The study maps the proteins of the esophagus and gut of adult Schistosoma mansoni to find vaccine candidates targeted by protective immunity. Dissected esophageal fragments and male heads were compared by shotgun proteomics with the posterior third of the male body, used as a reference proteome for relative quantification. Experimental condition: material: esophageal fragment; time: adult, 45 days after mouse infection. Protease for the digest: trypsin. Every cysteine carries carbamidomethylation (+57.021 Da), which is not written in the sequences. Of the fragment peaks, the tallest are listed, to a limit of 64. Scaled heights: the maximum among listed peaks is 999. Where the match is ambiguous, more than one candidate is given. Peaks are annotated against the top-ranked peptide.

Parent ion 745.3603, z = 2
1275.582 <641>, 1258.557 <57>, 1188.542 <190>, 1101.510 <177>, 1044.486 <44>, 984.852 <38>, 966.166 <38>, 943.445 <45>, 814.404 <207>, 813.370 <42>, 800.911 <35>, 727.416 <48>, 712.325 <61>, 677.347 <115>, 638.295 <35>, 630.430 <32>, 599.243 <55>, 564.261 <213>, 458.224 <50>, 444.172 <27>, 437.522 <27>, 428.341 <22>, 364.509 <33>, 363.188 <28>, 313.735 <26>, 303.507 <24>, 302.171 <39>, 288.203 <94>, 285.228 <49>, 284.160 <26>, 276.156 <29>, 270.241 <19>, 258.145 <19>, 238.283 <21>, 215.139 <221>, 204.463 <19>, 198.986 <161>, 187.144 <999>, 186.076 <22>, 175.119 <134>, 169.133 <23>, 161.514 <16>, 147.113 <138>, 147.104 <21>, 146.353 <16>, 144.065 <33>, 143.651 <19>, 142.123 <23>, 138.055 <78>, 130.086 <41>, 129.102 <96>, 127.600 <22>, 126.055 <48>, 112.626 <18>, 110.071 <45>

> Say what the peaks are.
y1 +K 147.113
y2 +E 276.156
y3 +S 363.188
y5 +SN 564.261
y6 +I 677.347
y7 +H 814.404
y8 +E 943.445
y9 +T 1044.486
y10 +G 1101.510
y11 +S 1188.542
y12 +S 1275.582
y12^2 638.295
b2 +TL 215.139
b3 +S 302.171
b8 813.370
y1-18 129.102
y1-17 130.086
y2-18 258.145
y12-17 1258.557
b3-18 284.160
a2 187.144
immonium H 110.071

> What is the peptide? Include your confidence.
TLSSGTEHISNSEK
Reliability: very strong

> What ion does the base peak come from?
Ion: a2. m/z: 187.144. Corresponds to the first 2 residues (TL), charge 1+, minus CO.